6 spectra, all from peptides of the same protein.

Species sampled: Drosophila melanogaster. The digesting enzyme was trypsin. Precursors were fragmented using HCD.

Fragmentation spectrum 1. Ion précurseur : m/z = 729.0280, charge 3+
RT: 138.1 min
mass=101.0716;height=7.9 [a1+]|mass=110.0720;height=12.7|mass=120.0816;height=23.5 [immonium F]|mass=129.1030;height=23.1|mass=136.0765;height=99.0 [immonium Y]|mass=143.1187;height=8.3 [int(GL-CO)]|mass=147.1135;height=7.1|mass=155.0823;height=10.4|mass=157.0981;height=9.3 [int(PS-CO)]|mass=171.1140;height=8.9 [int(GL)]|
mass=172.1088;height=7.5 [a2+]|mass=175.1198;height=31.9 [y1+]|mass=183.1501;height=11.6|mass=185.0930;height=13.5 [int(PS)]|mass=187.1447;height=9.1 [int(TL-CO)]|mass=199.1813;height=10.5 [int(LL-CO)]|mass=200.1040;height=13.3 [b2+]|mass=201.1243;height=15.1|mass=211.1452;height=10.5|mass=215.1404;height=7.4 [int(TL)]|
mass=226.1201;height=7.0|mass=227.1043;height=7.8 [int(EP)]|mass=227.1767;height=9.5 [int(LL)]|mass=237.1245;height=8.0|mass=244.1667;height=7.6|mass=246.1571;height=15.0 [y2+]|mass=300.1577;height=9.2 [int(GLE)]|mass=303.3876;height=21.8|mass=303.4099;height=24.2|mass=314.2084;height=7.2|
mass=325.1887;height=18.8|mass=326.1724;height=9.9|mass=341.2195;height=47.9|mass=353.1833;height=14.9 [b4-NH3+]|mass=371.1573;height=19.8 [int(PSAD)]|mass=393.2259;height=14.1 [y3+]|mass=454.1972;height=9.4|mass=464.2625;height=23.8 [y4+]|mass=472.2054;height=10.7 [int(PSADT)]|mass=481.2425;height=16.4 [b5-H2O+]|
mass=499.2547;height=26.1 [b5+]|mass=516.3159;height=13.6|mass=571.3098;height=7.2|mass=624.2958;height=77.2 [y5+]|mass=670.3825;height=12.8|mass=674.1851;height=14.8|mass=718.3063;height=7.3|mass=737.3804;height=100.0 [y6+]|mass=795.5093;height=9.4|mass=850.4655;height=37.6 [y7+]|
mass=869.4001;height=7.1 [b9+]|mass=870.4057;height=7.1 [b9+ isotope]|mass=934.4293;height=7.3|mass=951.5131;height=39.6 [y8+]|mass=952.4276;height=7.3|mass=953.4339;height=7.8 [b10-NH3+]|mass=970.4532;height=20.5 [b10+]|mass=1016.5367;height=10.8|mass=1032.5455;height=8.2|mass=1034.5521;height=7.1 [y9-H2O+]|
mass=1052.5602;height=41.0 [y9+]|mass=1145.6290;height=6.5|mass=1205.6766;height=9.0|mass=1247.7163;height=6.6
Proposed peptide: QAGLEPSADTYTTLLC[+57.0215]AFAR - 99%

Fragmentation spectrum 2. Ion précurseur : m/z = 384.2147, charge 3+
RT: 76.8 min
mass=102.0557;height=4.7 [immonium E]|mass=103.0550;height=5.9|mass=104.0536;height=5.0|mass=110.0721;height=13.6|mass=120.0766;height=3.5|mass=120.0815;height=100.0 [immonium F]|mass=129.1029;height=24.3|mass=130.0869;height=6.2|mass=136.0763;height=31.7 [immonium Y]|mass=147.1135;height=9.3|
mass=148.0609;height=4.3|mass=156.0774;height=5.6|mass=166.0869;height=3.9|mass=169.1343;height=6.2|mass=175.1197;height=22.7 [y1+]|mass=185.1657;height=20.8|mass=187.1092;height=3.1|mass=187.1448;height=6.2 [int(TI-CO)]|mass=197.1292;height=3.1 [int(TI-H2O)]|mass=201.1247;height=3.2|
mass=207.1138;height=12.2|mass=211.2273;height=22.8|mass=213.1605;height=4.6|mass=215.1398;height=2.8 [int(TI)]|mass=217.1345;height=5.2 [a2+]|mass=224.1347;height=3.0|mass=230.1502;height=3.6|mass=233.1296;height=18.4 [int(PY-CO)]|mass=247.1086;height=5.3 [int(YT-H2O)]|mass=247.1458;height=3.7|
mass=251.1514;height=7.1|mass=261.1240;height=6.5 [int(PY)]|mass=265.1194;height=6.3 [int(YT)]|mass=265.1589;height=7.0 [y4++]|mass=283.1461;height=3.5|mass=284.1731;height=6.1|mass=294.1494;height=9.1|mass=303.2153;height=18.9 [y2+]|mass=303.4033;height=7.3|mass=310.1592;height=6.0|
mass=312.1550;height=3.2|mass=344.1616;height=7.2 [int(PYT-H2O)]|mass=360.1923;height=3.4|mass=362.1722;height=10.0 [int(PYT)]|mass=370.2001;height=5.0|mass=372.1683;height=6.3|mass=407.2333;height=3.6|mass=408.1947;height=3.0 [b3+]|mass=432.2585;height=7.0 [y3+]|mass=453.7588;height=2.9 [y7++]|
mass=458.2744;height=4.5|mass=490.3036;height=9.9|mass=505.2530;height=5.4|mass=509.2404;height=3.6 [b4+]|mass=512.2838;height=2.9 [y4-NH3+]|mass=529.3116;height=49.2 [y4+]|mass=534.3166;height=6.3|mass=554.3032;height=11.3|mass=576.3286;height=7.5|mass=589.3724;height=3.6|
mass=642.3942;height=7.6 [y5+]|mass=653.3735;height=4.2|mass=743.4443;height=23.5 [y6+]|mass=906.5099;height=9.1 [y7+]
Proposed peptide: FPYTIPEKR - 99%

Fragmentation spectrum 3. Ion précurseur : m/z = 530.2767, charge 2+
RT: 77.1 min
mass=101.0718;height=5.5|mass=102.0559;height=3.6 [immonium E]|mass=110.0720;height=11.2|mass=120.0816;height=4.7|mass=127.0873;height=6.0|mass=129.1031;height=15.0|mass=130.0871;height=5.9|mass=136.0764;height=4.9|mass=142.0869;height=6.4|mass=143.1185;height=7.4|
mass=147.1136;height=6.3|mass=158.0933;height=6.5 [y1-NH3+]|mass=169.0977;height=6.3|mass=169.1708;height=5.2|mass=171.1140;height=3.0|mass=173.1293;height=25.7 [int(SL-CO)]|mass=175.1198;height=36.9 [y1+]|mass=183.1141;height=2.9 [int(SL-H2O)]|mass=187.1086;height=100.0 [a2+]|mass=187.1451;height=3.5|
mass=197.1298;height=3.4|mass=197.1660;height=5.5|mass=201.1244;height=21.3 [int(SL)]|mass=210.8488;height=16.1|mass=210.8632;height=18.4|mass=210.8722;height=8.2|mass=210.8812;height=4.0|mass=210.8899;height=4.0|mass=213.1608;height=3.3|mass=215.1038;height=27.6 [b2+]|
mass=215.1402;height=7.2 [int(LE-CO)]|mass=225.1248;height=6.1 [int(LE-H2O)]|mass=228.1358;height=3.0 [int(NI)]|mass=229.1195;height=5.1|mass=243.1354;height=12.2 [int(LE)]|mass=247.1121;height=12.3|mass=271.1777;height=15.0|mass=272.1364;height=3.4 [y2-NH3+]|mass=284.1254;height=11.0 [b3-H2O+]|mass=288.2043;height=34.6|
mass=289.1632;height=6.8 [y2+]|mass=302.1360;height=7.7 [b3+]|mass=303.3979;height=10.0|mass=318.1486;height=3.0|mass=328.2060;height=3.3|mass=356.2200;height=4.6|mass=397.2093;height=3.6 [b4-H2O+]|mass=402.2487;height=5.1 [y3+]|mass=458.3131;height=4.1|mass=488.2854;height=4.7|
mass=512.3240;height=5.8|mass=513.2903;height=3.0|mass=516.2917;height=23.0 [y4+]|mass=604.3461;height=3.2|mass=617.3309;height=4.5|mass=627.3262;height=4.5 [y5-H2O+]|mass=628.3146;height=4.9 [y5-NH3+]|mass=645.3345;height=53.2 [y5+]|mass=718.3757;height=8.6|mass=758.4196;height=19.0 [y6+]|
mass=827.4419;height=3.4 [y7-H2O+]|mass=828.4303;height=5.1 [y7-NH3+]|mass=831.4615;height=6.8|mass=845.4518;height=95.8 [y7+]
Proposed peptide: DVSLENINR - 99%

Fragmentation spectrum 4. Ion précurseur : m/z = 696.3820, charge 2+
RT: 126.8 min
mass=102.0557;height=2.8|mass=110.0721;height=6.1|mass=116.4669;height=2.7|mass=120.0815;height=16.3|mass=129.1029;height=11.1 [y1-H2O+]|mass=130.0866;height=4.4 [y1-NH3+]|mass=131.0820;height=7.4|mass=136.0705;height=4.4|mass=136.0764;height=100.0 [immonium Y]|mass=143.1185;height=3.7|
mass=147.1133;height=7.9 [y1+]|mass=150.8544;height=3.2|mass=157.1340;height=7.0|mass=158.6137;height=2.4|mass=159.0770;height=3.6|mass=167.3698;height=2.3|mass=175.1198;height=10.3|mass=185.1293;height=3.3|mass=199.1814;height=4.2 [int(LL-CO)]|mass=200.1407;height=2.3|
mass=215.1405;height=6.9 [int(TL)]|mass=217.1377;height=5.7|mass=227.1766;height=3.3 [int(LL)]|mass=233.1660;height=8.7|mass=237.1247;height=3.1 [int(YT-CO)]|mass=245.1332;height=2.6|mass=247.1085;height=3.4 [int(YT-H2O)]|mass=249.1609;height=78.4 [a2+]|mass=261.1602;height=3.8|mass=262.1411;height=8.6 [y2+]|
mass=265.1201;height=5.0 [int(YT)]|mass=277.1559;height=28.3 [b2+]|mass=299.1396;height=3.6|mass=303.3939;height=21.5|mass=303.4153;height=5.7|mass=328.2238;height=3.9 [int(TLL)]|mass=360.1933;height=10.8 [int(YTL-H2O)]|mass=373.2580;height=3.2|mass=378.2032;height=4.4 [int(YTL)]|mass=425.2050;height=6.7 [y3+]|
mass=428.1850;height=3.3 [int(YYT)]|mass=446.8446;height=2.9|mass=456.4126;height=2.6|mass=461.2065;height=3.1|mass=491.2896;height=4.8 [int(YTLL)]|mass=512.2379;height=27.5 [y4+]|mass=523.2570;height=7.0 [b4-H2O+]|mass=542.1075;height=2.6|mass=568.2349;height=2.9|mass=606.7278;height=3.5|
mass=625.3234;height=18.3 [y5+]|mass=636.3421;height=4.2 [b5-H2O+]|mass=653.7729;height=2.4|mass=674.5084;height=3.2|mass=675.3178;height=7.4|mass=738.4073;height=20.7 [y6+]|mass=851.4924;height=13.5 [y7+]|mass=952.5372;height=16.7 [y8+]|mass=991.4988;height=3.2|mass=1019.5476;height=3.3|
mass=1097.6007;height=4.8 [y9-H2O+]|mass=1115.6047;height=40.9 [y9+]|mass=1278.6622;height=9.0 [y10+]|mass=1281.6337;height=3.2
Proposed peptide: IYYTLLLSYDK - 99%

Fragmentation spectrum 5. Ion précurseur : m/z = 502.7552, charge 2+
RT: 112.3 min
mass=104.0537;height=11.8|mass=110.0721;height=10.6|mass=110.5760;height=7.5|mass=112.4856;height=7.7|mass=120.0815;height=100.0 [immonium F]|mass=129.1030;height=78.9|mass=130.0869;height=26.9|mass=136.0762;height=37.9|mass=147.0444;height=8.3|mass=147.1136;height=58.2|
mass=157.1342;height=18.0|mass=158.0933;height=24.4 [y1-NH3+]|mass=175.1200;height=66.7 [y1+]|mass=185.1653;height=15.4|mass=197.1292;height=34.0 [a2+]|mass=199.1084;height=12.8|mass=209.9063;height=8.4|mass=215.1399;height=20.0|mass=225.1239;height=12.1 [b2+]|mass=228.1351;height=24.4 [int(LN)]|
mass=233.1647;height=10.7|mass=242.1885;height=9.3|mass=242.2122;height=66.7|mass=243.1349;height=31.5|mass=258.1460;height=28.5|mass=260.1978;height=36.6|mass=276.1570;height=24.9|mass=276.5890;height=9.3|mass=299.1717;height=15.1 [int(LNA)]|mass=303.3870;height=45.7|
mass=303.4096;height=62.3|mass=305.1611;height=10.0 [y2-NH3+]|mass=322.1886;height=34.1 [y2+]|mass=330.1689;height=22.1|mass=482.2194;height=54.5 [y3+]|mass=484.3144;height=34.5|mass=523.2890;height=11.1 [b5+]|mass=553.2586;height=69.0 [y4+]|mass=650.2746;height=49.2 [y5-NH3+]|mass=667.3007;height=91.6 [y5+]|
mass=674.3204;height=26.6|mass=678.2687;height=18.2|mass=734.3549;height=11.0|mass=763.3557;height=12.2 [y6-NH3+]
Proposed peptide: [-17.0265]-QLLNAC[+57.0215]FR - 99%

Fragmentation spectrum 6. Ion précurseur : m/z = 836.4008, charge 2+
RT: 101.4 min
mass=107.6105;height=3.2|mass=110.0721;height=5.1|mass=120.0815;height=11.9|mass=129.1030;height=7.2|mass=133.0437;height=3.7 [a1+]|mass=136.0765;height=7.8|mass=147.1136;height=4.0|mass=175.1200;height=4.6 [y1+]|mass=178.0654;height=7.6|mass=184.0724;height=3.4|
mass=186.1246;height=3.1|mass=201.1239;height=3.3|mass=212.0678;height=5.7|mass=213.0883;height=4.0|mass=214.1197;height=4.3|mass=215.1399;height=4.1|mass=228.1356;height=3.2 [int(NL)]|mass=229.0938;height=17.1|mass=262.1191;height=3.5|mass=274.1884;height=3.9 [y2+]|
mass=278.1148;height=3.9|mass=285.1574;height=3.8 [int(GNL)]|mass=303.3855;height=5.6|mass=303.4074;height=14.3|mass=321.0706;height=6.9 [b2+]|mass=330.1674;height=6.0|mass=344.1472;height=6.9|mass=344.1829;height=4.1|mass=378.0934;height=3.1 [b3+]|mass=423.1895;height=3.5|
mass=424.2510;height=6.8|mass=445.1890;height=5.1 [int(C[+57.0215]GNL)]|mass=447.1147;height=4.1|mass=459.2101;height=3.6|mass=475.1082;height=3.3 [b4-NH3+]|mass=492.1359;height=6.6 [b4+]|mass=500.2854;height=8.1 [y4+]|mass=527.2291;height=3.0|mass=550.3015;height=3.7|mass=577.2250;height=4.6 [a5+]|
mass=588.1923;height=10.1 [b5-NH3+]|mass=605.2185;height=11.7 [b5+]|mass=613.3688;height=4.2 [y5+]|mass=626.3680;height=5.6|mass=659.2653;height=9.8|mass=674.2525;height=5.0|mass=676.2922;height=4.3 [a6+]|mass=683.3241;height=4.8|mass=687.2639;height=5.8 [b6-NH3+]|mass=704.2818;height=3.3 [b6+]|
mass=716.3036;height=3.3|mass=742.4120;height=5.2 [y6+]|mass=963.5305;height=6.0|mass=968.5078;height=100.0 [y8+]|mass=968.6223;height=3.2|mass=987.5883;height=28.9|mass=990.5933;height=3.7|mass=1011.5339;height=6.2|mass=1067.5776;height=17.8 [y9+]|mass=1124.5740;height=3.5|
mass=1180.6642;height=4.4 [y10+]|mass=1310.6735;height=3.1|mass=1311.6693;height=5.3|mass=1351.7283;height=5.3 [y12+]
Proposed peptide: C[+57.0215]C[+57.0215]GNLVPEELPEVR - 99%

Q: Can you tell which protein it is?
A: Leucine-rich PPR motif-containing protein, mitochondrial (bsf, Q9VJ86).

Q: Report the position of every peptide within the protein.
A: CCGNLVPEELPEVR (107-120), QAGLEPSADTYTTLLCAFAR (238-257), QLLNACFR (680-687), IYYTLLLSYDK (960-970), DVSLENINR (1344-1352), FPYTIPEKR (1369-1377).

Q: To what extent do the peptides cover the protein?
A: A total of 71 of 1412 residues (5%).